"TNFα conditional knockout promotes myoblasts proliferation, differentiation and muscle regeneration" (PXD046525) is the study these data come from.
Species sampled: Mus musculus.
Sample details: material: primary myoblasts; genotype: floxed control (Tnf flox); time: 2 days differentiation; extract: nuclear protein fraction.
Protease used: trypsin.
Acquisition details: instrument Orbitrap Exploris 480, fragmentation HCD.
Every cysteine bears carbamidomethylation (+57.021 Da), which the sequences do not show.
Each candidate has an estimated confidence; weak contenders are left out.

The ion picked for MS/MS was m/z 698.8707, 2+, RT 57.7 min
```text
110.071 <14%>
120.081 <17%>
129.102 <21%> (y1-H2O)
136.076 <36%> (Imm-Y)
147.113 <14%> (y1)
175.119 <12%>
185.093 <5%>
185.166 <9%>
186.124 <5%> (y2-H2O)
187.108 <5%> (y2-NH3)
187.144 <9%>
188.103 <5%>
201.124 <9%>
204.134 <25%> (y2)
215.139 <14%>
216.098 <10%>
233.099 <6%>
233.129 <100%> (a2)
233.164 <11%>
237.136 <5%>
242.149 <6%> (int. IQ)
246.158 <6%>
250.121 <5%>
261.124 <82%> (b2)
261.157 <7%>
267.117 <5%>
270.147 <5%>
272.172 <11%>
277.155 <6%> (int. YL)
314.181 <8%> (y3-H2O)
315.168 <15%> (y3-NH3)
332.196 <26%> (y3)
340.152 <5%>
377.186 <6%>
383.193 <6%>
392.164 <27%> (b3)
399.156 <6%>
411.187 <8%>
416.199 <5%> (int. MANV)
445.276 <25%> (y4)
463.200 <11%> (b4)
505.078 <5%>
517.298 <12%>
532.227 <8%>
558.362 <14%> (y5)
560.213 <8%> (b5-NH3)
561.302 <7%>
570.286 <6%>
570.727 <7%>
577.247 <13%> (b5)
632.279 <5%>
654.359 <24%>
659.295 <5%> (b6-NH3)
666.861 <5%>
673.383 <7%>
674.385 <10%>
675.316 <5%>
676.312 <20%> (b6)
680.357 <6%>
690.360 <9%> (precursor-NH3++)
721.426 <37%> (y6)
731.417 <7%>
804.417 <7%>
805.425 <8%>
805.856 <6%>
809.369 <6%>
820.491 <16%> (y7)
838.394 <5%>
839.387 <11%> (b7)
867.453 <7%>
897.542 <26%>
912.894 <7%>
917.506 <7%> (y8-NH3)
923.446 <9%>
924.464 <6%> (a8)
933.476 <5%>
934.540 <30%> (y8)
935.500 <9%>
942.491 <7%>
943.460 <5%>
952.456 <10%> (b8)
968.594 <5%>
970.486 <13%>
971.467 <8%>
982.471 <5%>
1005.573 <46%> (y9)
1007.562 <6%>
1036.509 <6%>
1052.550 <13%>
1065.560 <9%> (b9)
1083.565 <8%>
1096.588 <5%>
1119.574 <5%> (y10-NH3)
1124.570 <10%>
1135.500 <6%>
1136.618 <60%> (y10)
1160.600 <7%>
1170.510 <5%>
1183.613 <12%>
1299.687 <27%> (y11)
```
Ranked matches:
* PYMANVYLIQGK 0.99
Modified residues: none; Theoretical neutral mass: 1395.7221 Da; Precursor error: +3.4 ppm; Backbone bonds with an ion: 11 of 11; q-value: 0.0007; Neutral mass: 1395.727 Da